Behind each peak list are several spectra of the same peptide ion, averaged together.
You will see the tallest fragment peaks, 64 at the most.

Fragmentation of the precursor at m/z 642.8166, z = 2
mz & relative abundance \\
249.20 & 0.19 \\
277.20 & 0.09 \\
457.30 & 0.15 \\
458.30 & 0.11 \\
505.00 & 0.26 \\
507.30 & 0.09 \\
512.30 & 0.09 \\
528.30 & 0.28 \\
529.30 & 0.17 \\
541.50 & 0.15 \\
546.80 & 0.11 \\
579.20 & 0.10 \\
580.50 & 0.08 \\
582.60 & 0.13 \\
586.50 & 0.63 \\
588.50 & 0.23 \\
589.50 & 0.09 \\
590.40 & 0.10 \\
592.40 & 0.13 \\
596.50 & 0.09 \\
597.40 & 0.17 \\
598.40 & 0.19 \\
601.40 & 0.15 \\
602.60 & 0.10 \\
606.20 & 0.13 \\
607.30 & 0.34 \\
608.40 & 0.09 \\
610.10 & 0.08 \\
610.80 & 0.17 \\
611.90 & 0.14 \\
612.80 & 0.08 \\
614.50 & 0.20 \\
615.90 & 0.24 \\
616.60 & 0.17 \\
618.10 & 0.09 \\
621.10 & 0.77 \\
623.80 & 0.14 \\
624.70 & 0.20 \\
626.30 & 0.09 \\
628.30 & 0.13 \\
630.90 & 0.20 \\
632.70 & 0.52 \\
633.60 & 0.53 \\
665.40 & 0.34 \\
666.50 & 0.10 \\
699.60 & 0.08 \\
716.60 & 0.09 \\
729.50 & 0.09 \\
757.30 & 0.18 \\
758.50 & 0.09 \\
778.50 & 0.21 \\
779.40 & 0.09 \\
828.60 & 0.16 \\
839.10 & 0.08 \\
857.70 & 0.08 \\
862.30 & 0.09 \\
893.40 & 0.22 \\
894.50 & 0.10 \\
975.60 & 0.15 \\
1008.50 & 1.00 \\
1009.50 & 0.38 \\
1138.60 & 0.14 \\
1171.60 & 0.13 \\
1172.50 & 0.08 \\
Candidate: IYDDLHAFYK
Confidence: secure, 99%
Other candidates: none
Mods: none; Chemical formula: C62H85N13O17; Bonds covered: 9 of 9; Protein: mRNA export factor elf1 (elf1, O14134); Protein positions: 418-427; Taxon: Schizosaccharomyces pombe; Residues the ladder does not order: none
What each peak is:
- a2, 249.20
- b2, 277.20
- y3, 457.30
- y8++, 505.00
- b4, 507.30
- y4, 528.30
- y9++, 586.50
- prec-H2O++, 633.60
- y5, 665.40
- y5 13C, 666.50
- b6, 757.30
- y6, 778.50
- y6 13C, 779.40
- b7, 828.60
- y7, 893.40
- y7 13C, 894.50
- b8, 975.60
- y8, 1008.50
- y8 13C, 1009.50
- b9, 1138.60
- y9, 1171.60
- y9 13C, 1172.50

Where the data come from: The origin of the sample is Schizosaccharomyces pombe. The technique used to fragment the peptides was CID. Fragments were measured at unit resolution, so match them within 0.5 m/z.